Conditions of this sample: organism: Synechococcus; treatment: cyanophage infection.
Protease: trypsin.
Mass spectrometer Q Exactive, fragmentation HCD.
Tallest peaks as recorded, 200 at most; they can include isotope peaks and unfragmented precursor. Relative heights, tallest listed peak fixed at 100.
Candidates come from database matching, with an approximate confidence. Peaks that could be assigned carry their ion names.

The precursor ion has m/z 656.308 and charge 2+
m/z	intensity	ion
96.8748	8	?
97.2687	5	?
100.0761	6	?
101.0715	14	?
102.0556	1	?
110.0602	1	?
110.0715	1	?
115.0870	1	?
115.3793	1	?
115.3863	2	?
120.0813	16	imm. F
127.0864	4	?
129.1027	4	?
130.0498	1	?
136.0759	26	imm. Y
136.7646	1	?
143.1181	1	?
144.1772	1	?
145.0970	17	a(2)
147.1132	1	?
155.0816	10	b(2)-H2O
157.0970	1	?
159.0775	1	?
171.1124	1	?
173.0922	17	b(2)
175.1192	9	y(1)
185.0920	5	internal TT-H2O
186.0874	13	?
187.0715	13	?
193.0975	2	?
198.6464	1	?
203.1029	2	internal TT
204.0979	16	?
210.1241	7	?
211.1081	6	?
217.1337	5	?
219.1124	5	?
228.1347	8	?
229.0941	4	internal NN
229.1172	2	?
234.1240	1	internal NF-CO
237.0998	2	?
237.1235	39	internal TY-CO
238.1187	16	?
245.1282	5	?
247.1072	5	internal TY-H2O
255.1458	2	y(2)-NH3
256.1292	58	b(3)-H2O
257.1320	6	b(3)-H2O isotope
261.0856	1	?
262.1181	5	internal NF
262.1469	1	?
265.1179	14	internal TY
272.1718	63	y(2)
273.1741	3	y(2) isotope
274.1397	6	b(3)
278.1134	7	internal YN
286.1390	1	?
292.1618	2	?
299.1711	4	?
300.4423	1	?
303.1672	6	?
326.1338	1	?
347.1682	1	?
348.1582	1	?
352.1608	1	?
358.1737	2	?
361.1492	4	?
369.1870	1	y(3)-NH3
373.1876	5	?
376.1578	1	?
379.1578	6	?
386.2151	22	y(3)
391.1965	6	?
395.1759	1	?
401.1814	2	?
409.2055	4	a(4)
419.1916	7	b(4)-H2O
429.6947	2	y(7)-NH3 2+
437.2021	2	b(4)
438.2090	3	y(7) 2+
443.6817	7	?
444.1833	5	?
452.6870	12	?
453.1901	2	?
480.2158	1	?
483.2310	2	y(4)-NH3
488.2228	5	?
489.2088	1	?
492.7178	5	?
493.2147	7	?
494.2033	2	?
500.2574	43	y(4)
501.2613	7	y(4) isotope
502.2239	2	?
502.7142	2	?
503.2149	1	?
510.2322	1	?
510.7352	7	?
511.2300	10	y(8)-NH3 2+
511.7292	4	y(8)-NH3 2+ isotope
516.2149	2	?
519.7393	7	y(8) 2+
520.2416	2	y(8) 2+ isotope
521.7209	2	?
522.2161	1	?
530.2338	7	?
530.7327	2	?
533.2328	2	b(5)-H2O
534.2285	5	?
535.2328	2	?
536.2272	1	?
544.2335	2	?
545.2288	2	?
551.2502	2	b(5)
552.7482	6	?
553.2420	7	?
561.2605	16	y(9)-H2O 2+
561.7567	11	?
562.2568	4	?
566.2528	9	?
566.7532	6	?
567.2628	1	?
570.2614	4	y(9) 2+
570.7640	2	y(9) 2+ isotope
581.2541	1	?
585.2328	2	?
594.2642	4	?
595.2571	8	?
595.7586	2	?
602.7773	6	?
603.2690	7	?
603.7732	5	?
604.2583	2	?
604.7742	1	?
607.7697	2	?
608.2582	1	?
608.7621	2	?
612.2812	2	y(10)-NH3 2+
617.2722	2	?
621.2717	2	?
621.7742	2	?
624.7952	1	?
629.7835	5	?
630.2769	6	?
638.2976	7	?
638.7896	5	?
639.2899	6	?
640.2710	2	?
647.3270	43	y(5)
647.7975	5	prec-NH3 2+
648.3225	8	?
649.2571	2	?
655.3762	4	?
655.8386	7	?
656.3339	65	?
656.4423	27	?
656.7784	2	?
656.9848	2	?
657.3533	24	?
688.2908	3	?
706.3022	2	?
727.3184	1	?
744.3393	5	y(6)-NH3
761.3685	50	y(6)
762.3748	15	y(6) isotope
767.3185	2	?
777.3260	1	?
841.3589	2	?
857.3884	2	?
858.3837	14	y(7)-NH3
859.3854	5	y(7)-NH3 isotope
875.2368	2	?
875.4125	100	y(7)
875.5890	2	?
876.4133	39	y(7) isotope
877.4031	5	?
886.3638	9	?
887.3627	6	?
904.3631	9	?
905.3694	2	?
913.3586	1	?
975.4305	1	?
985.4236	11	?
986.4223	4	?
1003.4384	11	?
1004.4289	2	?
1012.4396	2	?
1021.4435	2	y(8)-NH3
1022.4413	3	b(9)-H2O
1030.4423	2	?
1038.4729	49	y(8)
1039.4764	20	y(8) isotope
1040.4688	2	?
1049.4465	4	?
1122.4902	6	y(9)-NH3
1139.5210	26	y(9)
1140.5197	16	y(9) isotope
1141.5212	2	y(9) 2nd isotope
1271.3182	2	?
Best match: ATTYNNFNNPR
Confidence in the match: 0.99
Formula: C56H82N18O19
Matched intensity: 57%
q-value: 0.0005
Precursor neutral mass: 1310.601 Da